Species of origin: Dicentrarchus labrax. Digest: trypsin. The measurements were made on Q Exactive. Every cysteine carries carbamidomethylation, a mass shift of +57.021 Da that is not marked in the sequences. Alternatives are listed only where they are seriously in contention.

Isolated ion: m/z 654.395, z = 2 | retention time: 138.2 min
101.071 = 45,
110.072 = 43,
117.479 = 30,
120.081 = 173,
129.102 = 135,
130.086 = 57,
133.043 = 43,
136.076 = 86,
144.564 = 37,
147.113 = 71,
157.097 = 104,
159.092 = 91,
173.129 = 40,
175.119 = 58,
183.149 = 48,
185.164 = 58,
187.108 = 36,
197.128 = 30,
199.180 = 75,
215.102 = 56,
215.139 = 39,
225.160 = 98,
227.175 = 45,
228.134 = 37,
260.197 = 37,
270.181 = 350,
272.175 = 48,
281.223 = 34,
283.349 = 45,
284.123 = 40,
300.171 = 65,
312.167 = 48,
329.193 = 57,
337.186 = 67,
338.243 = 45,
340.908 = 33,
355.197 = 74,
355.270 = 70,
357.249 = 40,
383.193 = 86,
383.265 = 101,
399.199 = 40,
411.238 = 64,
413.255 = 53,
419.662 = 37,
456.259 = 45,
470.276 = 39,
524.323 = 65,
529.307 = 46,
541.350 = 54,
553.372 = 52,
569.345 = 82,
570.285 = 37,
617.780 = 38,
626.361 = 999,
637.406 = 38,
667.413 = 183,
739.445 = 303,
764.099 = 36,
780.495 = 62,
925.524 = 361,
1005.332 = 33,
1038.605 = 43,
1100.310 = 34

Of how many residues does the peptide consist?
Its length is 12 residues.

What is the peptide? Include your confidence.
1) GVLLWIPLSPGR 0.99

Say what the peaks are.
y1 at 175.119 | y3 at 329.193 | y5 at 529.307 | y6 at 626.361 | y7 at 739.445 | y8 at 925.524 | y9 at 1038.605 | b2 at 157.097 | b3 at 270.181 | b4 at 383.265 | b5 at 569.345 | y3-NH3 at 312.167 | y4-NH3 at 399.199 | a2 at 129.102 | a4 at 355.270 | a5 at 541.350 | internal LL-CO at 199.180 | internal LL at 227.175 | internal LW-CO at 272.175 | internal LW at 300.171 | internal LSPG at 355.197 | internal LLW at 413.255 | Imm-W at 159.092

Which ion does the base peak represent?
Peak m/z 626.361 -> y6: the last 6 residues (PLSPGR), charge 1+.